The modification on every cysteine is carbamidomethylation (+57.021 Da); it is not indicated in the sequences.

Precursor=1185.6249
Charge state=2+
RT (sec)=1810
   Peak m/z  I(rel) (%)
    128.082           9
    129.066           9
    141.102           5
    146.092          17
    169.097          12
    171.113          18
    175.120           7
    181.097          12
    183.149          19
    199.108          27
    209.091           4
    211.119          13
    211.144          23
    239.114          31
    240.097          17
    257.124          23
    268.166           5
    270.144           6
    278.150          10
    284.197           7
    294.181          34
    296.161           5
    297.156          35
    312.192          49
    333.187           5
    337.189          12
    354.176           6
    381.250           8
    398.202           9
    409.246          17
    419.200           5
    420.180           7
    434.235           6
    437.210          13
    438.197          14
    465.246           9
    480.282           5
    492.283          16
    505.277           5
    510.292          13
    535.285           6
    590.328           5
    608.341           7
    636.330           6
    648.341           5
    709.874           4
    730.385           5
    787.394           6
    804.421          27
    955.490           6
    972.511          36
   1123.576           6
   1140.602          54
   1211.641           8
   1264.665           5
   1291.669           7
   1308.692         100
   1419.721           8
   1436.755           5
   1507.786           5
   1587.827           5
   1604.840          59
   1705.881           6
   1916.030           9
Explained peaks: y1 +R at 175.120, y3 +GT at 333.187, y4 +T at 434.235, y5 +T at 535.285, y6 +T at 636.330, y8 +PA at 804.421, y10 +PA at 972.511, y12 +PA at 1140.602, y13 +A at 1211.641, y14 +P at 1308.692, y15 +Q at 1436.755, y16 +A at 1507.786, y17 +P at 1604.840, y18 +T at 1705.881, y20 +PL at 1916.030, b2 +QQ at 257.124, b3 +P at 354.176, y8-NH3 at 787.394, y10-NH3 at 955.490, y12-NH3 at 1123.576, y14-NH3 at 1291.669, y15-NH3 at 1419.721, y15-H2O++ at 709.874, y17-NH3 at 1587.827, b2-H2O at 239.114, b2-NH3 at 240.097, b4-H2O at 437.210, b4-NH3 at 438.197, b6-NH3 at 648.341, internal PA-CO at 141.102, internal PA at 169.097, internal PT-CO at 171.113, internal PT-H2O at 181.097, internal PL-CO at 183.149, internal PT at 199.108, internal PL at 211.144, internal TPA at 270.144, internal PTP-H2O at 278.150, internal TPL-H2O at 294.181, internal PTP at 296.161, internal PAQ at 297.156, internal TPL at 312.192, internal PAPA at 337.189, internal TPAQ at 398.202, internal PTPL at 409.246, internal PAQPA at 465.246, internal PLTPA at 480.282, internal PAPAPA at 505.277, internal PTPLT at 510.292, internal PLTPAQ at 608.341
Assignment: QQPTPLTPAQPAPAPAPATTTGTR
ID confidence: confident
Mods: none; Chemical formula: C103H168N30O34; Calculated mass: 2369.2339 Da; Mass error: +0.6 ppm; Explained intensity: 88%; Order taken from the database: P5-L6, P13-A14, P15-A16, P17-A18, G22-T23

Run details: Sample conditions: run type: standard. The fragments were produced by HCD. Origin: chemical peptide synthesis.